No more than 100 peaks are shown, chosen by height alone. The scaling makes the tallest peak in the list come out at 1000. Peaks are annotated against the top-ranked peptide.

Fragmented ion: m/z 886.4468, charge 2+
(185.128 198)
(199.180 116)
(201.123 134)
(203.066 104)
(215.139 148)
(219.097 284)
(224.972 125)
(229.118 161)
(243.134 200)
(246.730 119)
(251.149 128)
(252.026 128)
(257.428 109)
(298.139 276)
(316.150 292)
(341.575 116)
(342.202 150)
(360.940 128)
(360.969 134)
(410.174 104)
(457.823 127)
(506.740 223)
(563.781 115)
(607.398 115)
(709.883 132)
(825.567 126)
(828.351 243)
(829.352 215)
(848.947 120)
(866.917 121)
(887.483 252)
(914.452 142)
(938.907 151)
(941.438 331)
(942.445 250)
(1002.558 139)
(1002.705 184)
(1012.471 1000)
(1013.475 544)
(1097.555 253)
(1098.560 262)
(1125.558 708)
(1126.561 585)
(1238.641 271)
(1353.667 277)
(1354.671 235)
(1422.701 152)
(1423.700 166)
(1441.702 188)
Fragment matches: y(2) +AE = 219.097; b(6) = 828.351; b(7) +L = 941.438; b(8) +A = 1012.471; b(8)++ = 506.740; b(9) +L = 1125.558; b(10) +L = 1238.641; b(11) +D = 1353.667; b(12)-H2O = 1422.701; a(9) = 1097.555; internal LA = 185.128; internal SL = 201.123; internal DS = 203.066; internal LD = 229.118; internal LDS-H2O = 298.139; internal LDS = 316.150; internal LLD = 342.202; b(6) 13C = 829.352; b(7) 13C = 942.445; b(8) 13C = 1013.475; a(9) 13C = 1098.560; b(9) 13C = 1126.561; b(11) 13C = 1354.671; b(12)-H2O 13C = 1423.700
Top hit: ERYESYLALLDSLAE (highly likely)
Formula: C79H122N18O28
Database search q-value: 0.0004
Neutral mass: 1770.879 Da
Order not fixed by the main ion series: E1-Y6, S12-L13, A14-E15

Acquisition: Source organism: Chlorobaculum tepidum TLS. The sample: material: whole cell lysate; time: 40 hours post incubation. Proteins were proteolysed with trypsin. MS/MS fragmentation: HCD.